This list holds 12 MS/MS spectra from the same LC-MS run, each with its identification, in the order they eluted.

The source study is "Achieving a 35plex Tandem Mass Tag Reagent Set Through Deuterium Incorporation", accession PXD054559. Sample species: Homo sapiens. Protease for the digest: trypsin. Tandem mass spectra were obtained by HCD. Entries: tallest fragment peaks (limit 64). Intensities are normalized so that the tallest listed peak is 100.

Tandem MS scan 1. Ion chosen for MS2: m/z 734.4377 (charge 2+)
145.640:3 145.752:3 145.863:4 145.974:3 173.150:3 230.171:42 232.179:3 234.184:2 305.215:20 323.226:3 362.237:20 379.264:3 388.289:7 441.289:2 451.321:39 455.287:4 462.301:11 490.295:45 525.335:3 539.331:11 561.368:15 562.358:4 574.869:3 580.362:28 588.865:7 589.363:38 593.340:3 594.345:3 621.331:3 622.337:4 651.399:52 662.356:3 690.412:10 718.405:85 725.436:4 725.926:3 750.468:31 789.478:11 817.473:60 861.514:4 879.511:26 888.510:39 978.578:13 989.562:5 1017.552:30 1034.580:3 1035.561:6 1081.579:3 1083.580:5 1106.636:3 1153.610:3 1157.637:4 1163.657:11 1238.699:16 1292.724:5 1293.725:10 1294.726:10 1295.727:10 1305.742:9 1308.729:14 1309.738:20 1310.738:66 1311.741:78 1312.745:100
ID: (tmtpro)-GQVEVAEK(tmtpro), probability 99%
Modifications: a TMTpro tag on the N-terminus and a TMTpro tag on K8
Monoisotopic mass: 1466.8590 Da
Assignments: 305.215 intact tag | 362.237 b1+ | 451.321 y1+ | 462.301 a2+ | 490.295 b2+ | 561.368 a3+ | 580.362 y2+ | 589.363 b3+ | 651.399 y3+ | 690.412 a4+ | 718.405 b4+ | 725.436 p-H2O++ | 725.926 p-NH3++ | 750.468 y4+ | 789.478 a5+ | 817.473 b5+ | 879.511 y5+ | 888.510 b6+ | 978.578 y6+ | 989.562 a7+ | 1017.552 b7+ | 1106.636 y7+

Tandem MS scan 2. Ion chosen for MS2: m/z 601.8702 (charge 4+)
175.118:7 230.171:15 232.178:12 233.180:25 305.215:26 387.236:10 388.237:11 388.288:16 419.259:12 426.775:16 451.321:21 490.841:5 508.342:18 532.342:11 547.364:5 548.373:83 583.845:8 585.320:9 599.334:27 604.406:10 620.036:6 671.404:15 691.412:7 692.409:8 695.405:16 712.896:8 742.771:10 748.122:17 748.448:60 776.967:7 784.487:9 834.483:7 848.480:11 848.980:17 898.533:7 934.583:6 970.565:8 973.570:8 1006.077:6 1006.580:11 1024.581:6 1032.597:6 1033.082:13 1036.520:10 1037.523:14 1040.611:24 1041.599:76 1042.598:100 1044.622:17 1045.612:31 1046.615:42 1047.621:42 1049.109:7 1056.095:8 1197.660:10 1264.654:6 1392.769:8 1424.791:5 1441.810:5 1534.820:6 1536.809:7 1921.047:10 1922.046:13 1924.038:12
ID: (tmtpro)-K(tmtpro)DTEDINK(tmtpro)PK(tmtpro), probability 99%
Modifications: a TMTpro tag on the N-terminus, a TMTpro tag on K1, a TMTpro tag on K8 and a TMTpro tag on K10
Monoisotopic mass: 2403.4480 Da
Assignments: 305.215 intact tag | 426.775 b2++ | 451.321 y1+ | 490.841 y3++ | 548.373 y2+ | 599.334 b5++ | 604.406 y5++ | 712.896 b7++ | 776.967 y8++ | 834.483 y9++ | 1197.660 b5+ | 1424.791 b7+

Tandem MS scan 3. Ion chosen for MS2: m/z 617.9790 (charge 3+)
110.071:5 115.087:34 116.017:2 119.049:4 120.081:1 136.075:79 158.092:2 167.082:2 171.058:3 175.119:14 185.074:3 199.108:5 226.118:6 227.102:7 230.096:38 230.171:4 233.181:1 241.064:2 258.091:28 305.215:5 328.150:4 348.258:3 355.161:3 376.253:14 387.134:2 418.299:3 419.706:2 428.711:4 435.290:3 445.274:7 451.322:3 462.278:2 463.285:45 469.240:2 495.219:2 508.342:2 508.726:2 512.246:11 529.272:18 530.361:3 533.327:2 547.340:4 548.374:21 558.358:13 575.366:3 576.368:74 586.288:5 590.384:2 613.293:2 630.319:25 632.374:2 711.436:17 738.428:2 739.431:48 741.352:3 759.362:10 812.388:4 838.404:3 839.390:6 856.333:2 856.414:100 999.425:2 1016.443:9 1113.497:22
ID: (tmtpro)-ASLYPC(cam)PETPQER, probability 99%
Modifications: a TMTpro tag on the N-terminus and carbamidomethylation on C6
Monoisotopic mass: 1850.9157 Da
Assignments: 136.075 imm(Y) | 158.092 y1-NH3+ | 175.119 y1+ | 199.108 internal TP | 226.118 internal PQ | 227.102 internal PE | 230.096 internal PC(cam)-CO | 258.091 internal PC(cam) | 305.215 intact tag | 328.150 internal PET | 348.258 a1+ | 355.161 internal PQE | 376.253 b1+ | 387.134 internal C(cam)PE | 419.706 y7-H2O++ | 428.711 y7++ | 435.290 a2+ | 445.274 b2-H2O+ | 463.285 b2+ | 508.726 y8++ | 512.246 y4-NH3+ | 529.272 y4+ | 548.374 a3+ | 558.358 b3-H2O+ | 576.368 b3+ | 613.293 y5-NH3+ | 630.319 y5+ | 711.436 a4+ | 739.431 b4+ | 741.352 y6-H2O+ | 759.362 y6+ | 838.404 y7-H2O+ | 839.390 y7-NH3+ | 856.414 y7+ | 999.425 y8-NH3+ | 1016.443 y8+ | 1113.497 y9+

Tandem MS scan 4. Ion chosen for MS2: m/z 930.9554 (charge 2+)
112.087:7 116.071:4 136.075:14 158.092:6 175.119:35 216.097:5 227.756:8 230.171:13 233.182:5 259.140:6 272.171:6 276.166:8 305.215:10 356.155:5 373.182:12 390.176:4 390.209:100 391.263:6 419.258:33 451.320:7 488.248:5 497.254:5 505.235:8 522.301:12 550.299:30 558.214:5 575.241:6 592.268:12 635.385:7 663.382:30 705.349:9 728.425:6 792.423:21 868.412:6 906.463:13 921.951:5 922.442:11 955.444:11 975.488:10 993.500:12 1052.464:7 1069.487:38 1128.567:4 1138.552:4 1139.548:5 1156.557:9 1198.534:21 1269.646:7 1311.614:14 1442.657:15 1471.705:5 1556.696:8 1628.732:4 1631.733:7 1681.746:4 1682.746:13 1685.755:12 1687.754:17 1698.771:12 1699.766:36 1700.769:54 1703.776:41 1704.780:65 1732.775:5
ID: (tmtpro)-NMIENSYLSDNTR, probability 99%
Modifications: a TMTpro tag on the N-terminus
Monoisotopic mass: 1859.9008 Da
Assignments: 112.087 imm(R-NH3) | 136.075 imm(Y) | 158.092 y1-NH3+ | 175.119 y1+ | 216.097 internal NT | 259.140 y2-NH3+ | 276.166 y2+ | 305.215 intact tag | 373.182 y3-NH3+ | 390.209 y3+ | 391.263 a1+ | 419.258 b1+ | 505.235 y4+ | 522.301 a2+ | 550.299 b2+ | 575.241 y5-NH3+ | 592.268 y5+ | 635.385 a3+ | 663.382 b3+ | 705.349 y6+ | 792.423 b4+ | 868.412 y7+ | 906.463 b5+ | 921.951 p-H2O++ | 922.442 p-NH3++ | 955.444 y8+ | 975.488 b6-H2O+ | 993.500 b6+ | 1052.464 y9-NH3+ | 1069.487 y9+ | 1128.567 a7+ | 1138.552 b7-H2O+ | 1139.548 b7-H2O+ 13C | 1156.557 b7+ | 1198.534 y10+ | 1269.646 b8+ | 1311.614 y11+ | 1442.657 y12+ | 1471.705 b10+

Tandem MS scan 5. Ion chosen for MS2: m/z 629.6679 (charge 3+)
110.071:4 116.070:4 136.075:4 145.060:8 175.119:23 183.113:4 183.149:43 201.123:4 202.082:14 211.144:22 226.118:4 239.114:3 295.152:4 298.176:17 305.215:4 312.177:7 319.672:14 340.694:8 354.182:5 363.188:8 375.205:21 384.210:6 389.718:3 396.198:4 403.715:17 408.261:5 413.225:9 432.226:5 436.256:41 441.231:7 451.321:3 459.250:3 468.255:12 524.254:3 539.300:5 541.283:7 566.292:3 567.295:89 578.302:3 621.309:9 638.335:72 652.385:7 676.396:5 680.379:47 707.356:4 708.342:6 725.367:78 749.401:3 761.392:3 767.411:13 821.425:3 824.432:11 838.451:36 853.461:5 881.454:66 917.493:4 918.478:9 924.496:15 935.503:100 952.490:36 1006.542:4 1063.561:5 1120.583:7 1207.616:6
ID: (tmtpro)-MMLSGGAPLSPQTHR, probability 99%
Modifications: a TMTpro tag on the N-terminus
Monoisotopic mass: 1885.9827 Da
Assignments: 110.071 imm(H) | 145.060 internal SG | 175.119 y1+ | 183.113 internal LS-H2O | 183.149 internal PL-CO | 201.123 internal LS | 202.082 internal SGG | 211.144 internal PL | 226.118 internal PQ | 239.114 internal TH | 295.152 y2-NH3+ | 298.176 internal PLS | 305.215 intact tag | 312.177 y2+ | 319.672 y5++ | 354.182 y6-H2O++ | 363.188 y6++ | 396.198 y3-NH3+ | 408.261 a1+ | 413.225 y3+ | 436.256 b1+ | 459.250 y8-H2O++ | 468.255 y8++ | 524.254 y4-NH3+ | 539.300 a2+ | 541.283 y4+ | 567.295 b2+ | 621.309 y5-NH3+ | 638.335 y5+ | 652.385 a3+ | 680.379 b3+ | 707.356 y6-H2O+ | 708.342 y6-NH3+ | 725.367 y6+ | 749.401 b4-H2O+ | 767.411 b4+ | 821.425 y7-NH3+ | 824.432 b5+ | 838.451 y7+ | 853.461 a6+ | 881.454 b6+ | 917.493 y8-H2O+ | 918.478 y8-NH3+ | 924.496 a7+ | 935.503 y8+ | 952.490 b7+ | 1006.542 y9+ | 1063.561 y10+ | 1120.583 y11+ | 1207.616 y12+

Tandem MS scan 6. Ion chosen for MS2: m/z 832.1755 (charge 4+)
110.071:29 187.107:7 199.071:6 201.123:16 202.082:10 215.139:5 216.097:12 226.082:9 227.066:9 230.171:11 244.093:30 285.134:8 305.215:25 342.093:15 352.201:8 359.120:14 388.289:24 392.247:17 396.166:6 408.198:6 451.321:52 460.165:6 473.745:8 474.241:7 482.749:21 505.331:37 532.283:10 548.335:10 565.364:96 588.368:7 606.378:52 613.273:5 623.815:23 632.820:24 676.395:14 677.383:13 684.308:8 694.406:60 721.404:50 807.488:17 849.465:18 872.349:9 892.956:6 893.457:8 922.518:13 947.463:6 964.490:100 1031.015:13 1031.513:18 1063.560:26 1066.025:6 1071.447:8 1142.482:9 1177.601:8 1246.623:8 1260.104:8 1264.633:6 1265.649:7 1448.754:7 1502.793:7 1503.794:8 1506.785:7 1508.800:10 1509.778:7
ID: (tmtpro)-SLTDQDVNSLAAQHFESQQDLENK(tmtpro), probability 99%
Modifications: a TMTpro tag on the N-terminus and a TMTpro tag on K24
Monoisotopic mass: 3324.6719 Da
Assignments: 110.071 imm(H) | 201.123 internal SL | 202.082 internal NS | 215.139 internal LT | 216.097 internal SQ | 244.093 internal DQ | 285.134 internal HF | 305.215 intact tag | 359.120 internal DQD | 392.247 b1+ | 408.198 internal AAQH | 451.321 y1+ | 460.165 internal TDQD | 505.331 b2+ | 548.335 y2-NH3+ | 565.364 y2+ | 588.368 b3-H2O+ | 606.378 b3+ | 676.395 y3-H2O+ | 677.383 y3-NH3+ | 694.406 y3+ | 721.404 b4+ | 807.488 y4+ | 849.465 b5+ | 892.956 b14++ | 893.457 b14++ 13C | 922.518 y5+ | 947.463 b6-NH3+ | 964.490 b6+ | 1031.015 b16++ | 1031.513 b16++ 13C | 1063.560 b7+ | 1066.025 b17-NH3++ | 1177.601 b8+ | 1246.623 b9-H2O+ | 1260.104 b20++ | 1264.633 b9+ | 1448.754 b11+

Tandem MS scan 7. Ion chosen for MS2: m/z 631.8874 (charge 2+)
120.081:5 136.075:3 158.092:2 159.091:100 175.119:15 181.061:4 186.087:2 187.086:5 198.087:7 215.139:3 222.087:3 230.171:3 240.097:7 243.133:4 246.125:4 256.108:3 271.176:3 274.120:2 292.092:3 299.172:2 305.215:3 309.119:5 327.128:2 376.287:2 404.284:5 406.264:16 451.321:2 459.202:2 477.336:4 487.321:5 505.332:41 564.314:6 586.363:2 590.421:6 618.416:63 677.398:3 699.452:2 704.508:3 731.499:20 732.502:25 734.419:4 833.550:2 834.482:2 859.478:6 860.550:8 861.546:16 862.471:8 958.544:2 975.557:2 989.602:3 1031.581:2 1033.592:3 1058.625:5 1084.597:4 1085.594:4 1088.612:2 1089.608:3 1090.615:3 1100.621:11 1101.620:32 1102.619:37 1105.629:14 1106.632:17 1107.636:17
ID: (tmtpro)-VC(cam)IGQILR, probability 90%
Modifications: a TMTpro tag on the N-terminus and carbamidomethylation on C2
Monoisotopic mass: 1261.7501 Da
Assignments: 158.092 y1-NH3+ | 175.119 y1+ | 271.176 y2-NH3+ | 305.215 intact tag | 376.287 a1+ | 404.284 b1+ | 564.314 b2+ | 586.363 y5+ | 677.398 b3+ | 699.452 y6+ | 734.419 b4+ | 834.482 a5+ | 859.478 y7+ | 862.471 b5+ | 958.544 b6-NH3+ | 975.557 b6+

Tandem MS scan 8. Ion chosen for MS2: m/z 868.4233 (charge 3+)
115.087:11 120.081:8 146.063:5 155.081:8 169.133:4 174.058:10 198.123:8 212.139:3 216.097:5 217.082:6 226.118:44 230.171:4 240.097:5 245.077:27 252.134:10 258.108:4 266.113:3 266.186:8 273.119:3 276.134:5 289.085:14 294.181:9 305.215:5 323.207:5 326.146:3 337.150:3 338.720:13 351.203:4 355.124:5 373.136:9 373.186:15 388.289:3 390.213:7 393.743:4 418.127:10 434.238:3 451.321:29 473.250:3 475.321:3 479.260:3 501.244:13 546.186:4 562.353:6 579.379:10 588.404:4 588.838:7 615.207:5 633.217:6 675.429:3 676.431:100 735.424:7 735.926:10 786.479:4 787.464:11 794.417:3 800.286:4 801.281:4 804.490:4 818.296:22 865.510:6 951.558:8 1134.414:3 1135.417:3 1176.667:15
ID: (ac)-MDEQSQGMQGPPVPQFQPQK(tmtpro), probability 99%
Modifications: acetylation on the N-terminus and a TMTpro tag on K20
Monoisotopic mass: 2602.2480 Da
Assignments: 120.081 imm(F) | 146.063 a1+ | 155.081 internal GP | 174.058 b1+ | 198.123 internal PQ-CO | 216.097 internal QS | 217.082 internal DE-CO | 226.118 internal PQ | 240.097 internal EQ-H2O | 245.077 internal DE | 252.134 internal GPP | 258.108 internal EQ | 273.119 internal SQG | 276.134 internal QF | 289.085 b2+ | 294.181 internal PPV | 305.215 intact tag | 338.720 y3++ | 351.203 internal GPPV | 355.124 internal DEQ-H2O | 373.136 internal DEQ | 373.186 internal PQF | 418.127 b3+ | 451.321 y1+ | 501.244 internal PQFQ | 546.186 b4+ | 562.353 y2-NH3+ | 579.379 y2+ | 588.838 y7++ | 615.207 b5-H2O+ | 633.217 b5+ | 676.431 y3+ | 735.424 y10++ | 735.926 y10++ 13C | 786.479 y4-H2O+ | 787.464 y4-NH3+ | 800.286 b7-H2O+ | 804.490 y4+ | 818.296 b7+ | 951.558 y5+ | 1134.414 b10+ | 1135.417 b10+ 13C | 1176.667 y7+

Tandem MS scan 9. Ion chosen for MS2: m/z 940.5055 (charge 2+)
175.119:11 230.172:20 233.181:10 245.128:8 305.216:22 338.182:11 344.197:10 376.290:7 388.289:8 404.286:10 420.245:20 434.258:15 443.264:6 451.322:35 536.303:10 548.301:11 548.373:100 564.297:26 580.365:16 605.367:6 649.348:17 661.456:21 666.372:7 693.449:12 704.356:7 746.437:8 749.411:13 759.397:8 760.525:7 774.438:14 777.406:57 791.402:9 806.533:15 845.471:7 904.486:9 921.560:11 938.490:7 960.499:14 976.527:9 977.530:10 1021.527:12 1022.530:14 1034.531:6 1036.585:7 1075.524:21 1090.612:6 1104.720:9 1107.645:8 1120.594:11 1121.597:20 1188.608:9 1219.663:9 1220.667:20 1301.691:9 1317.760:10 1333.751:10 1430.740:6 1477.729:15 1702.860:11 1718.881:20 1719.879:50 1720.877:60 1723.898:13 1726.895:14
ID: (tmtpro)-VSNLEELPLNEYR, probability 90%
Modifications: a TMTpro tag on the N-terminus
Monoisotopic mass: 1879.0012 Da
Assignments: 175.119 y1+ | 305.216 intact tag | 338.182 y2+ | 376.290 a1+ | 404.286 b1+ | 605.367 b3+ | 791.402 y6+ | 904.486 y7+ | 976.527 b6+ | 977.530 b6+ 13C
Looks chimeric with: (tmtpro)-DGSPIADDLLEK(tmtpro) (2+, m/z 941.02): 451.322 y1+ | 564.297 b3+ | 580.365 y2+ | 693.449 y3+ | 806.533 y4+ | 845.471 b6+ | 921.560 y5+ | 960.499 b7+ | 1036.585 y6+ | 1075.524 b8+ | 1188.608 b9+ | 1301.691 b10+ | 1317.760 y9+ | 1430.740 b11+

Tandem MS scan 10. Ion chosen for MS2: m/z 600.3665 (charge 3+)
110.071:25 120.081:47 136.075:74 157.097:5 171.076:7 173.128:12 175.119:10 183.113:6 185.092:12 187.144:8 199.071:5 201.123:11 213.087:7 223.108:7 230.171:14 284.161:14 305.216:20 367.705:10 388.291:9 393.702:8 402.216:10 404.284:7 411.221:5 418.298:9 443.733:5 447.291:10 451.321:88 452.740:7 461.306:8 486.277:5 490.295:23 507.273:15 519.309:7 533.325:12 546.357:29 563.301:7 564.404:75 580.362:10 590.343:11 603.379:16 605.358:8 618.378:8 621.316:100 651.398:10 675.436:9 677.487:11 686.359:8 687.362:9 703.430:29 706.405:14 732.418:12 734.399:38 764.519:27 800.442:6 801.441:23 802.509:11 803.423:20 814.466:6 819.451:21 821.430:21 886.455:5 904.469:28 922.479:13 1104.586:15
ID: (tmtpro)-SDNISTISILK(tmtpro), probability 99%
Modifications: a TMTpro tag on the N-terminus and a TMTpro tag on K11
Monoisotopic mass: 1798.0697 Da
Assignments: 305.216 intact tag | 451.321 y1+ | 507.273 b2+ | 564.404 y2+ | 621.316 b3+ | 677.487 y3+ | 706.405 a4+ | 734.399 b4+ | 764.519 y4+ | 803.423 b5-H2O+ | 821.430 b5+ | 904.469 b6-H2O+ | 922.479 b6+ | 1104.586 b8-H2O+

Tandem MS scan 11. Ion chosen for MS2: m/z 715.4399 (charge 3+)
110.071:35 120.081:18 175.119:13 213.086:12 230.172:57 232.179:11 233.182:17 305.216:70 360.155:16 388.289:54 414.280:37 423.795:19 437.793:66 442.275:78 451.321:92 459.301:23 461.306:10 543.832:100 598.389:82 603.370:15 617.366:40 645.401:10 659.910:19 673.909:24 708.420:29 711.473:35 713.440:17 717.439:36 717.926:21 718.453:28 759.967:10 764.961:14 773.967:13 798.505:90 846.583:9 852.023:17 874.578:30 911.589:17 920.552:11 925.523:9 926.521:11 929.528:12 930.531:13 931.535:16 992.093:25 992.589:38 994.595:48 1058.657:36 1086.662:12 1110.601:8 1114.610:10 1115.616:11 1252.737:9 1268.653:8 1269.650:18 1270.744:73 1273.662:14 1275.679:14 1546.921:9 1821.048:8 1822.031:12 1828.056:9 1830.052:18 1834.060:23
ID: (tmtpro)-HK(tmtpro)PDFISLFK(tmtpro), probability 99%
Modifications: a TMTpro tag on the N-terminus, a TMTpro tag on K2 and a TMTpro tag on K10
Monoisotopic mass: 2143.2975 Da
Assignments: 110.071 imm(H) | 120.081 imm(F) | 213.086 internal PD | 305.216 intact tag | 360.155 internal PDF | 414.280 a1+ | 437.793 b2++ | 442.275 b1+ | 451.321 y1+ | 543.832 b4++ | 598.389 y2+ | 617.366 b5++ | 673.909 b6++ | 708.420 b7-H2O++ | 711.473 y3+ | 764.961 b8-H2O++ | 773.967 b8++ | 798.505 y4+ | 846.583 a2+ | 852.023 y9++ | 874.578 b2+ | 911.589 y5+ | 1058.657 y6+ | 1086.662 b4+ | 1252.737 y8-H2O+ | 1270.744 y8+ | 1546.921 b8+

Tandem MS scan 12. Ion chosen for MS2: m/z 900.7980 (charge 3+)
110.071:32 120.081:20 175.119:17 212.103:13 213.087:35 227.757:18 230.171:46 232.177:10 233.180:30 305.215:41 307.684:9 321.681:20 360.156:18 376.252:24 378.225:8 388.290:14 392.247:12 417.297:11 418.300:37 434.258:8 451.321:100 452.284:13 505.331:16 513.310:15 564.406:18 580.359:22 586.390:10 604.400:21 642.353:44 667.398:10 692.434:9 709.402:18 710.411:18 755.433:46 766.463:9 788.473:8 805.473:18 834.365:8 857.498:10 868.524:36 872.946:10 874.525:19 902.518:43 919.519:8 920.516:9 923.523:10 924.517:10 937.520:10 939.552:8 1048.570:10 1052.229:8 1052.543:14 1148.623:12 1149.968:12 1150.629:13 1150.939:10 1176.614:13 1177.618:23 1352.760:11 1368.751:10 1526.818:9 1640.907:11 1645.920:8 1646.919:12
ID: (tmtpro)-LSVSNNQEPDFIDDIEEK(tmtpro), probability 99%
Modifications: a TMTpro tag on the N-terminus and a TMTpro tag on K18
Monoisotopic mass: 2699.3787 Da
Assignments: 120.081 imm(F) | 305.215 intact tag | 360.156 internal PDF | 418.300 b1+ | 451.321 y1+ | 505.331 b2+ | 580.359 y2+ | 586.390 b3-H2O+ | 604.400 b3+ | 709.402 y3+ | 805.473 b5+ | 919.519 b6+ | 920.516 b6+ 13C | 937.520 y5+ | 1052.543 y6+ | 1148.623 a8+ | 1176.614 b8+